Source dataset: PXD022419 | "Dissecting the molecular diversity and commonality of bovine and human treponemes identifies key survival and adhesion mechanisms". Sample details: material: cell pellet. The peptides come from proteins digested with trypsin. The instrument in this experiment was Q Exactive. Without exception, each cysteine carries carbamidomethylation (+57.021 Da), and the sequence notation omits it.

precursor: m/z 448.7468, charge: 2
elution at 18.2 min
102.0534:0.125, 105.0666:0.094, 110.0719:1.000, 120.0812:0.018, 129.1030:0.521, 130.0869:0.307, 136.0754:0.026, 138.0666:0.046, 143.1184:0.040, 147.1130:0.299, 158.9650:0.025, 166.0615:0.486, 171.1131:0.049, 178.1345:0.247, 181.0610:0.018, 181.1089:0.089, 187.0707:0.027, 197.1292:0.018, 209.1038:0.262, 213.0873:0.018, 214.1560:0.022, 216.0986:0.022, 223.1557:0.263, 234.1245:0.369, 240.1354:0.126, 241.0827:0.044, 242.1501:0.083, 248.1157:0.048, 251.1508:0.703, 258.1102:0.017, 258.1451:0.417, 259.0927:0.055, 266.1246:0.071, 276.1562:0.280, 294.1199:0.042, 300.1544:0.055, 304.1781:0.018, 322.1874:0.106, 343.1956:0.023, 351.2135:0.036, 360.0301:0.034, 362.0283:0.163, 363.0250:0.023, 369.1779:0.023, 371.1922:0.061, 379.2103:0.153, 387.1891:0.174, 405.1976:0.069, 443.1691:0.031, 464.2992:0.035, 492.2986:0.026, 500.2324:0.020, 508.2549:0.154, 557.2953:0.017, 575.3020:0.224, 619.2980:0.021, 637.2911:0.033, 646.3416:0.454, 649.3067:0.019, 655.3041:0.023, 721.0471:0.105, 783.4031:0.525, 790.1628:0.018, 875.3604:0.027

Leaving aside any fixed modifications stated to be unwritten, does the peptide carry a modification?
None.

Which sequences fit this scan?
LHAGIEEK
Match probability: 99%
Close rivals: nothing close

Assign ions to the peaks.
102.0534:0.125 ?, 105.0666:0.094 ?, 110.0719:1.000 immonium H, 120.0812:0.018 ?, 129.1030:0.521 y1-H2O, 130.0869:0.307 y1-NH3, 136.0754:0.026 ?, 138.0666:0.046 ?, 143.1184:0.040 GI-CO internal, 147.1130:0.299 y1, 158.9650:0.025 ?, 166.0615:0.486 ?, 171.1131:0.049 GI internal, 178.1345:0.247 ?, 181.0610:0.018 ?, 181.1089:0.089 HA-CO internal, 187.0707:0.027 ?, 197.1292:0.018 ?, 209.1038:0.262 HA internal, 213.0873:0.018 ?, 214.1560:0.022 ?, 216.0986:0.022 ?, 223.1557:0.263 a2, 234.1245:0.369 ?, 240.1354:0.126 ?, 241.0827:0.044 EE-H2O internal, 242.1501:0.083 AGI internal, 248.1157:0.048 ?, 251.1508:0.703 b2, 258.1102:0.017 ?, 258.1451:0.417 y2-H2O, 259.0927:0.055 EE internal, 266.1246:0.071 HAG internal, 276.1562:0.280 y2, 294.1199:0.042 ?, 300.1544:0.055 GIE internal, 304.1781:0.018 b3-H2O, 322.1874:0.106 b3, 343.1956:0.023 ?, 351.2135:0.036 a4, 360.0301:0.034 ?, 362.0283:0.163 ?, 363.0250:0.023 ?, 369.1779:0.023 ?, 371.1922:0.061 AGIE internal, 379.2103:0.153 b4, 387.1891:0.174 y3-H2O, 405.1976:0.069 y3, 443.1691:0.031 ?, 464.2992:0.035 a5, 492.2986:0.026 b5, 500.2324:0.020 ?, 508.2549:0.154 ?, 557.2953:0.017 y5-H2O, 575.3020:0.224 y5, 619.2980:0.021 ?, 637.2911:0.033 ?, 646.3416:0.454 y6, 649.3067:0.019 ?, 655.3041:0.023 ?, 721.0471:0.105 ?, 783.4031:0.525 y7, 790.1628:0.018 ?, 875.3604:0.027 ?